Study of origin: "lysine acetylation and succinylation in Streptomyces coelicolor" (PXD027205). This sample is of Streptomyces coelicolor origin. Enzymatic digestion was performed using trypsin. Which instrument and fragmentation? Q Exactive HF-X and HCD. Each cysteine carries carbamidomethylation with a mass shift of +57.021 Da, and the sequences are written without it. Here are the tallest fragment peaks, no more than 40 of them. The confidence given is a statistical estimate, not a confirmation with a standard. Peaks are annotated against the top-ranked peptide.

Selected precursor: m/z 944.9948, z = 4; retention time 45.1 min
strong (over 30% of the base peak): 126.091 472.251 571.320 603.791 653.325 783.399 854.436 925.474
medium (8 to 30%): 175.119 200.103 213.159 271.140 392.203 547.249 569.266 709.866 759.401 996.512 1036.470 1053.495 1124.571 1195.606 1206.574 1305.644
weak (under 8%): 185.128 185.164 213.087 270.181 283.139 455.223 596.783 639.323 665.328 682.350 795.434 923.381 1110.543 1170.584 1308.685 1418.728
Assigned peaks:
m/z 175.119: y1 +R
m/z 472.251: y4 +PAE
m/z 571.320: y5 +V
m/z 783.399: y7 +PD
m/z 392.203: y7++
m/z 854.436: y8 +A
m/z 925.474: y9 +A
m/z 996.512: y10 +A
m/z 1124.571: y11 +Q
m/z 1195.606: y12 +A
m/z 1308.685: y13 +I
m/z 185.128: b2 +AI
m/z 923.381: b9
m/z 1036.470: b10 +I
m/z 1206.574: b11 +K[+42.0106]
m/z 603.791: b11++
m/z 1305.644: b12 +V
m/z 653.325: b12++
m/z 1418.728: b13 +L
m/z 709.866: b13++
m/z 759.401: b14++ +V
m/z 455.223: y4-NH3
m/z 185.164: internal-VL-CO
m/z 200.103: internal-AQ
m/z 213.087: internal-PD
m/z 213.159: internal-VL
m/z 270.181: internal-K[+42.0106]V
m/z 271.140: internal-VGN
m/z 283.139: internal-NPA
m/z 569.266: internal-PANTNA
m/z 126.091: immonium K(ac)-NH3
ID: AINDHAADDIK[+42.0106]VLVVGNPANTNALIAQAAAPDVPAER
Probability correct: 0.90
Next best: n/a
Modifications: acetylation on K11
Formula: C163H266N48O55
Mass error: +0.2 ppm
Bond coverage: 17 of 36
Protein: Malate dehydrogenase (mdh, Q9K3J3)
Position in protein: 116-152
Species: Streptomyces coelicolor